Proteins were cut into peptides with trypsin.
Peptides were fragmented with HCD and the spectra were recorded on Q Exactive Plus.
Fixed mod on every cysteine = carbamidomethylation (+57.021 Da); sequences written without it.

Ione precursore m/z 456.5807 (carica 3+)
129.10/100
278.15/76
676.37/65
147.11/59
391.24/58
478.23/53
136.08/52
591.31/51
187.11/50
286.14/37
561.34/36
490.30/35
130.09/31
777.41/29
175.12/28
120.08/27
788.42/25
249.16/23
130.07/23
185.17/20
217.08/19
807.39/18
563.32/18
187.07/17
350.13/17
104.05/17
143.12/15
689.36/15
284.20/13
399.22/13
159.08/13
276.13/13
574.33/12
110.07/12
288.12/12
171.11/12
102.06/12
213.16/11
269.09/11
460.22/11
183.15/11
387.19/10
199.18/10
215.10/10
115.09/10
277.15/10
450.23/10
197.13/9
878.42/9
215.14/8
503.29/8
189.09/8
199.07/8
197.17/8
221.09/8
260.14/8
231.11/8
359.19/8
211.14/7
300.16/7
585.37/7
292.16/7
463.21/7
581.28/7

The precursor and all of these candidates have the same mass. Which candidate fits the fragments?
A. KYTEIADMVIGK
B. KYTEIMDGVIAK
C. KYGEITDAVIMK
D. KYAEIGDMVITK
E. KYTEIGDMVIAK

C

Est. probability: 0.99
Explained peaks:
102.06: immonium E
104.05: immonium M
129.10: y1-H2O
130.09: y1-NH3
136.08: immonium Y
143.12: int AV-CO
147.11: y1
159.08: int GE-CO
171.11: int AV
185.17: int VI-CO
187.07: int GE
189.09: int TD-CO
197.13: int IT-H2O
199.07: int TD-H2O
213.16: int VI
215.14: int IT
217.08: int TD
221.09: int YG
260.14: y2-H2O
278.15: y2
284.20: int AVI
286.14: int DAV
288.12: int TDA
292.16: b2
300.16: int GEI
350.13: int YGE
387.19: int TDAV
391.24: y3
399.22: int DAVI
450.23: a4
460.22: b4-H2O
463.21: int YGEI
478.23: b4
490.30: y4
561.34: y5
563.32: a5
591.31: b5
676.37: y6
777.41: y7
807.39: b7
878.42: b8